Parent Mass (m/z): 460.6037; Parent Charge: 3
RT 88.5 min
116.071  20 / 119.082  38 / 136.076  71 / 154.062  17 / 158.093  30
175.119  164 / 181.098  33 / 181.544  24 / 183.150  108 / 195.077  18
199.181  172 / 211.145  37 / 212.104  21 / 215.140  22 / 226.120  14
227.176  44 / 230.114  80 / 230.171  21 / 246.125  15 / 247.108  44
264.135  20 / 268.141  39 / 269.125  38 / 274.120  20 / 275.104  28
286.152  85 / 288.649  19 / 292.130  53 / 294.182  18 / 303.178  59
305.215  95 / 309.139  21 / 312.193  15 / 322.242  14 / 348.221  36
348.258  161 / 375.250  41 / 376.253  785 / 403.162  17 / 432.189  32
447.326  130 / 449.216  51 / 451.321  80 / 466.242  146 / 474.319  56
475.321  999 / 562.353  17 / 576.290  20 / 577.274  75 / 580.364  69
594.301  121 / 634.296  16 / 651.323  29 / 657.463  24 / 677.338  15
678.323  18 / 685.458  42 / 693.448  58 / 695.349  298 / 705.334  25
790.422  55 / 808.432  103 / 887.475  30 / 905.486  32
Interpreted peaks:
m/z 175.119: y1 +R
m/z 303.178: y2 +Q
m/z 466.242: y3 +Y
m/z 594.301: y4 +Q
m/z 695.349: y5 +T
m/z 808.432: y6 +L
m/z 905.486: y7 +P
m/z 376.253: b1 +(+304.21)-A
m/z 475.321: b2 +V
m/z 685.458: b4 +PL
m/z 158.093: y1-NH3
m/z 286.152: y2-NH3
m/z 449.216: y3-NH3
m/z 576.290: y4-H2O
m/z 577.274: y4-NH3
m/z 677.338: y5-H2O
m/z 678.323: y5-NH3
m/z 790.422: y6-H2O
m/z 887.475: y7-H2O
m/z 348.258: a1
m/z 447.326: a2
m/z 657.463: a4
m/z 183.150: internal PL-CO
m/z 211.145: internal PL
m/z 212.104: internal TQ-H2O
m/z 215.140: internal LT
m/z 230.114: internal TQ
m/z 264.135: internal QY-CO
m/z 292.130: internal QY
m/z 294.182: internal PLT-H2O
m/z 312.193: internal PLT
m/z 136.076: immonium Y
m/z 305.215: tag ion
ID: (+304.21)-AVPLTQYQR [99%]
Modifications: a TMTpro tag on the N-terminus
Chemical formula: C56[13C]7H103N15[15N]2O17
Explained intensity: 78%
Bond coverage: 8 of 8
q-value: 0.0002

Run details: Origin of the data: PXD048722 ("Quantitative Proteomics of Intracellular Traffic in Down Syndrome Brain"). The sample was prepared from Mus musculus. Recorded for this sample: strain: Ts65Dn x B6C3F1 offspring; material: cerebral cortex synaptic fraction; extract: Triton-insoluble synaptic fraction. Peptides were generated by digestion with trypsin. The measurements were made on Orbitrap Fusion.